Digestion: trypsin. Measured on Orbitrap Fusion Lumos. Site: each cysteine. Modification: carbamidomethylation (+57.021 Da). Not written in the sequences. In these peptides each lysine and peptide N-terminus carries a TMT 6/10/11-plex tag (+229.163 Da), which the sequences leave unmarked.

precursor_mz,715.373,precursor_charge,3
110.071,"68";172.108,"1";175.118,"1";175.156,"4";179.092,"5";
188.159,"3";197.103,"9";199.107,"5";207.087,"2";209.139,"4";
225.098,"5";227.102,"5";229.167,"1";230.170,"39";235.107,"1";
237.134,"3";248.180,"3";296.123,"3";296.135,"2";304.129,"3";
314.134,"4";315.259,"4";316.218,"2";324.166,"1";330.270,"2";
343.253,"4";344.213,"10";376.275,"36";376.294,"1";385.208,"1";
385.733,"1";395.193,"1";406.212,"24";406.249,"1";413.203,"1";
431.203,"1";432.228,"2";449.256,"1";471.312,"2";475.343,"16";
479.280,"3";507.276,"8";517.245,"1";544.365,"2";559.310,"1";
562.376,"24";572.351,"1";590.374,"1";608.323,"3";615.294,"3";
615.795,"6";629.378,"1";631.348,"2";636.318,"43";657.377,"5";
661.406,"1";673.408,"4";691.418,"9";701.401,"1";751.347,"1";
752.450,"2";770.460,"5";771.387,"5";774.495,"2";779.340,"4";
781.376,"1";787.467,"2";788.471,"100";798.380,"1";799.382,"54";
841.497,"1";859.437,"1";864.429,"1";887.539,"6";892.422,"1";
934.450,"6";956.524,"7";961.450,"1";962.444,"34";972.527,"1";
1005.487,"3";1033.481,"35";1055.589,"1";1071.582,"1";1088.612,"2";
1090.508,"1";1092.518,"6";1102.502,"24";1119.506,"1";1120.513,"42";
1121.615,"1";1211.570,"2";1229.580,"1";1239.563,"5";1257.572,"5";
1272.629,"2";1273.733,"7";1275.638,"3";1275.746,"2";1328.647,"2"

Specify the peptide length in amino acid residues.
Peptide length = 14 residues.

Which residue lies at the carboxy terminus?
K = lysine.

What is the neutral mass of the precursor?
First m/z − 1.00728, then × 3: 2143.097 Da.

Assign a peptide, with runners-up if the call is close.
NYEYYASHVPESVK 0.99

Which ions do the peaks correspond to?
imm H	110.071
internal-SH-CO	197.103
internal-PE-CO	199.107
internal-SH-H2O	207.087
internal-HV-CO	209.139
internal-SH	225.098
internal-PE	227.102
intact tag	230.170
internal-YA	235.107
internal-HV	237.134
internal-PES-H2O	296.123
internal-ASH	296.135
internal-PES	314.134
a1	316.218
internal-SHV	324.166
b1	344.213
y1	376.275
y5-H2O++	385.733
internal-VPES	413.203
y2	475.343
a2	479.280
b2	507.276
y3-H2O	544.365
y3	562.376
a3	608.323
b3	636.318
y4-H2O	673.408
y4	691.418
y5-H2O	770.460
a4	771.387
b4-H2O	781.376
y5	788.471
b4	799.382
y6	887.539
a5	934.450
b5	962.444
a6	1005.487
b6	1033.481
a7	1092.518
b7-H2O	1102.502
b7	1120.513
a8	1229.580
b8-H2O	1239.563
b8	1257.572